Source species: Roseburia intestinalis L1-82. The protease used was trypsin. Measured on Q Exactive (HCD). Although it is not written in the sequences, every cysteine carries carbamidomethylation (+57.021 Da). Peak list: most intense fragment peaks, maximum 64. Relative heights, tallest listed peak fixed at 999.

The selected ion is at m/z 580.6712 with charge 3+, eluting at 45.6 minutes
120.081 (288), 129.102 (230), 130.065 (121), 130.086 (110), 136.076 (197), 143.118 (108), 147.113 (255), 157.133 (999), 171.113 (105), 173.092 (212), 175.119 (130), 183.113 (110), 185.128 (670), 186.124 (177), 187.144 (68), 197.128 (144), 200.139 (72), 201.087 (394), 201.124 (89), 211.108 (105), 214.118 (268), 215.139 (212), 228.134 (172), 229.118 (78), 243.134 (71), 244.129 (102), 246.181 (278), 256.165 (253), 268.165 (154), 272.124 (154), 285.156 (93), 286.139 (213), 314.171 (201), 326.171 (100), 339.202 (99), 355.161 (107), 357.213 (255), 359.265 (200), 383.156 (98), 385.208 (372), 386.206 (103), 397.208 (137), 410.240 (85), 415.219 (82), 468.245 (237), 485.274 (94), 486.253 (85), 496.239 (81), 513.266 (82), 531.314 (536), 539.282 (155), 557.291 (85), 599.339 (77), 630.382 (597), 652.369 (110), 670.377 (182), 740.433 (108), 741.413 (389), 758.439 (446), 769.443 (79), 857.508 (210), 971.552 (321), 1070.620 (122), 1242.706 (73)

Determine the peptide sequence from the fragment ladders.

Precursor m/z 580.6712, charge 3+, neutral mass 1738.992 Da.

The y ladder begins at 19.018 (water plus a proton) and is read from the C-terminus:
y1 147.113: +128.095 = K
y2 246.181: +99.068 = V
y3 359.265: +113.084 = L/I
y5 531.314: +172.049 = a gap, perhaps D + G
y6 630.382: +99.068 = V
y7 758.439: +128.057 = Q
y8 857.508: +99.069 = V
y9 971.552: +114.044 = N
y10 1070.620: +99.068 = V
y12 1242.706: +172.086 = a gap, perhaps A + T
From: last y ion; to: whole peptide (MH+); difference: 497.29 = a gap that this step does not resolve

b ladder (N-terminus first), start = proton (1.007):
b2 185.128: +184.121 = a gap, perhaps A + L/I
b3 256.165: +71.037 = A
b4 385.208: +129.043 = E
b6 599.339: +214.131 = a gap, perhaps L/I + T
b7 670.377: +71.038 = A
b8 769.443: +99.066 = V

From b 385.208, y 1242.706 and the neutral mass: 113.09 = L/I
From b 599.339, y 1242.706 and the neutral mass: 101.04 = T

Putting the steps together: [184.121]AELTAVNVQV[172.049]LVK. This is not a full sequence. L is written for L/I.

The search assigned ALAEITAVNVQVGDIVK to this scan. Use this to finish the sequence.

AL weighs 184.121, for the gap of 184.121.
GD weighs 172.048, for the gap of 172.049.
Whole peptide: calculated 1738.983 Da, measured 1738.992.

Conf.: almost certain, 99%
Peak annotations:
ion	m/z
y1-H2O	129.102
y1-NH3	130.086
AV-CO internal	143.118
y1	147.113
a2	157.133
AV internal	171.113
TA internal	173.092
b2	185.128
VN-CO internal	186.124
IT-CO internal	187.144
IT-H2O internal	197.128
VQ-CO internal	200.139
AE internal	201.087
DI-CO internal	201.124
VN internal	214.118
IT internal	215.139
VQ internal	228.134
DI internal	229.118
EI internal	243.134
y2	246.181
b3	256.165
VGD internal	272.124
AVN internal	285.156
GDI internal	286.139
LAE internal	314.171
a4	357.213
y3	359.265
b4	385.208
TAVN internal	386.206
AEIT internal	415.219
y5	531.314
b6	599.339
y6	630.382
b7-H2O	652.369
b7	670.377
y7-H2O	740.433
y7-NH3	741.413
y7	758.439
b8	769.443
y8	857.508
y9	971.552
y10	1070.620
y12	1242.706